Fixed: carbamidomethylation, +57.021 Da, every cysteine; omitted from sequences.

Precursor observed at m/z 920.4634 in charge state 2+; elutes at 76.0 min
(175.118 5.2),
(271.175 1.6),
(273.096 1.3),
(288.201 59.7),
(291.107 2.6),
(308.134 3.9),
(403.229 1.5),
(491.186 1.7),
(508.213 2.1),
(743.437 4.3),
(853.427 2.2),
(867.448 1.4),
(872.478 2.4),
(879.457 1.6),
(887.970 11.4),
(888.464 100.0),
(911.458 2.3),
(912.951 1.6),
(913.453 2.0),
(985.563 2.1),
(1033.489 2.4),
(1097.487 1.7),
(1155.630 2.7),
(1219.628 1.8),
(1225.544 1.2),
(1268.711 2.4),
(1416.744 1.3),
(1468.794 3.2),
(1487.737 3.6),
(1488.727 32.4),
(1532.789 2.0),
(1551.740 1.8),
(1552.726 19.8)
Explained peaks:
ion	m/z
y1	175.118
y2-NH3	271.175
y2	288.201
b2-NH3	291.107
b2	308.134
y3	403.229
b4-NH3	491.186
b4	508.213
y7	743.437
y8	872.478
precursor-CH4SO^2+	888.464
precursor-H2O^2+	911.458
y9	985.563
b9-CH4SO	1033.489
b9	1097.487
y11-CH4SO	1155.630
y11	1219.628
b11	1225.544
y12-CH4SO	1268.711
y14-CH4SO	1468.794
b14-CH4SO	1488.727
y14	1532.789
b14	1552.726
Assignment: ERAEISM[Oxidation]LEGAVLDIR + a sodium ion in place of a proton (+21.982 Da) (site open), 90%
Protein: Glutathione S-transferase class-mu 26 kDa isozyme (P08515)
Position in protein: 88-103

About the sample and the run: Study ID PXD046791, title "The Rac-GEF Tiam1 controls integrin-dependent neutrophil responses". The sample was taken from Mus musculus. Sample details: material: neutrophils; treatment: fMLP; bait GST-Rac1-G15A; extract: GST-Rac1-G15A pull-down, high-pH reversed-phase fractions. The protease used was trypsin. Note that the data were acquired on Orbitrap Fusion Lumos with HCD fragmentation.